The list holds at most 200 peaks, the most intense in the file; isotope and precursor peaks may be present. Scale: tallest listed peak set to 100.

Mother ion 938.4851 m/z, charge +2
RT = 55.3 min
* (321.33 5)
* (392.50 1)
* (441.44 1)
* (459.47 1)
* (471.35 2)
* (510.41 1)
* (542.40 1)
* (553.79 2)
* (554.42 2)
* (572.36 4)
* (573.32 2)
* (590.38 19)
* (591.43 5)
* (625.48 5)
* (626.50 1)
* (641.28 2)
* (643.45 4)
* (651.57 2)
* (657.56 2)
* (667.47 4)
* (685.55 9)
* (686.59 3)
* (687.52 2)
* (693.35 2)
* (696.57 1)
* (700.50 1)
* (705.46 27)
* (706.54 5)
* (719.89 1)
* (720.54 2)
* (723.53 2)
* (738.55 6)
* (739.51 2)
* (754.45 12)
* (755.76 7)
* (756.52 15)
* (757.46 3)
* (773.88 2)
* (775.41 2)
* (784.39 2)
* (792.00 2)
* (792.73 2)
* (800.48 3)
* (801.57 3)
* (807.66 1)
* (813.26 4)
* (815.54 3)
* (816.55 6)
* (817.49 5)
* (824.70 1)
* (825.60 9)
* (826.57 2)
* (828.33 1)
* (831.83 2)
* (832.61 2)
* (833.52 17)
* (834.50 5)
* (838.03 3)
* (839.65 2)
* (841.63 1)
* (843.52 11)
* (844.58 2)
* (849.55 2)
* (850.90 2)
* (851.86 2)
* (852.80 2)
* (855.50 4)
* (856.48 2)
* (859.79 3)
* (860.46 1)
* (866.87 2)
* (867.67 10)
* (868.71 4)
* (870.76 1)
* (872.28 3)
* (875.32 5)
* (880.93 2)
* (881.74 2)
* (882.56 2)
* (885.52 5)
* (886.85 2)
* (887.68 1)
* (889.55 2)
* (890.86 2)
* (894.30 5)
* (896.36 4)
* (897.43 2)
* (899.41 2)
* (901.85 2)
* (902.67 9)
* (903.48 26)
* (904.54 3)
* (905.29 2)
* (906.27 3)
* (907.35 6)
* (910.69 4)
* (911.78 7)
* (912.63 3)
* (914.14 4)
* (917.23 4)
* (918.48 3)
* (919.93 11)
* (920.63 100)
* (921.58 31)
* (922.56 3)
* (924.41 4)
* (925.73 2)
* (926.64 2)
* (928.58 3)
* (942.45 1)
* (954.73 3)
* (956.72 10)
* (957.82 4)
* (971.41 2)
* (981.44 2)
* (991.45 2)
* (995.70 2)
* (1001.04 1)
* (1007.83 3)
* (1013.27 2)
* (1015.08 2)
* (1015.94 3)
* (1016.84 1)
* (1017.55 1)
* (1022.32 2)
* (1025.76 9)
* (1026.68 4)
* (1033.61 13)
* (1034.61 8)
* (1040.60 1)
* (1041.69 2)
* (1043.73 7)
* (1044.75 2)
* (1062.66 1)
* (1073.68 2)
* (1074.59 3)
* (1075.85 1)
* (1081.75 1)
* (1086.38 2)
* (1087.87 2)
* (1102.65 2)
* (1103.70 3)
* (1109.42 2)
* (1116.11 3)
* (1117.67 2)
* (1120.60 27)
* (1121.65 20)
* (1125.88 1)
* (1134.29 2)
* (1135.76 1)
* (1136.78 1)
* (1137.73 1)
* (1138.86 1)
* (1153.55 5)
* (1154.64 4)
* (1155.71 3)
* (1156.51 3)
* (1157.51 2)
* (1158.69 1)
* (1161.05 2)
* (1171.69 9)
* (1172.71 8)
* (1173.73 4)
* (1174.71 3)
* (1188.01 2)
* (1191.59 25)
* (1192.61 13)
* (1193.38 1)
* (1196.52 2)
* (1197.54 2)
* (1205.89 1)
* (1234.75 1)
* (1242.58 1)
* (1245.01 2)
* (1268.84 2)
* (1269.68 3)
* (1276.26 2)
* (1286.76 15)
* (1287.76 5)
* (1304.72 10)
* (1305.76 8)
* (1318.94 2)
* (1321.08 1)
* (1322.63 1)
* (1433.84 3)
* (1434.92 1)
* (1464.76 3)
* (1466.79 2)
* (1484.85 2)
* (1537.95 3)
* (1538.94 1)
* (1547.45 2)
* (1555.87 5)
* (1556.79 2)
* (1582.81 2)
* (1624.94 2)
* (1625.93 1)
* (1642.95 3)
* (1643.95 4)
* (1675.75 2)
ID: LTDLEIASLSQDPTASSK (high)
PTMs: none; Calculated monoisotopic mass: 1874.9473 Da; Error: +4.4 ppm; Share of listed intensity explained: 59%; Bond coverage: 11 of 17; Source protein: Ectopic P granules protein 5 homolog (Epg5, Q80TA9); Residues: 1931-1948; Species: Mus musculus; Measured neutral mass: 1874.956 Da
Interpreted peaks: 321.33 y(3), 590.38 y(6), 705.46 y(7), 833.52 y(8), 920.63 y(9), 1033.61 y(10), 1120.60 y(11), 1191.59 y(12), 1304.72 y(13), 1433.84 y(14), 685.55 b(6), 756.52 b(7), 843.52 b(8), 956.72 b(9), 1043.73 b(10), 1171.69 b(11), 1286.76 b(12), 1555.87 b(15), 1642.95 b(16), 816.55 y(8)-NH3, 903.48 y(9)-NH3, 1102.65 y(11)-H2O, 1103.70 y(11)-NH3, 1643.95 y(16)-H2O, 554.42 b(5)-H2O, 667.47 b(6)-H2O, 738.55 b(7)-H2O, 825.60 b(8)-H2O, 1025.76 b(10)-H2O, 1269.68 b(12)-NH3, 1466.79 b(14)-H2O, 1537.95 b(15)-H2O, 928.58 a(9), 591.43 y(6)+i, 686.59 b(6)+i, 706.54 y(7)+i, 757.46 b(7)+i, 826.57 b(8)-H2O+i, 834.50 y(8)+i, 844.58 b(8)+i, 904.54 y(9)-NH3+i, 921.58 y(9)+i, 957.82 b(9)+i, 1026.68 b(10)-H2O+i, 1034.61 y(10)+i, 1044.75 b(10)+i, 1121.65 y(11)+i, 1172.71 b(11)+i, 1192.61 y(12)+i, 1305.76 y(13)+i, 1434.92 y(14)+i, 1556.79 b(15)+i

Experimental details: The sample derives from Mus musculus. Tissue protein extracts separated by SDS-PAGE (65 µg), gel slices digested in-gel with trypsin; phosphopeptides enriched by SCX fractionation and IMAC; LC-MS/MS on LTQ-Velos-Orbitrap. Experimental condition: run type: fraction series; material: brain; extract: whole proteome, in-gel tryptic digest; fraction: 2. Enzyme used for proteolysis: trypsin. Fragmentation: CID. Fragments were measured at unit resolution, so match them within 0.5 m/z.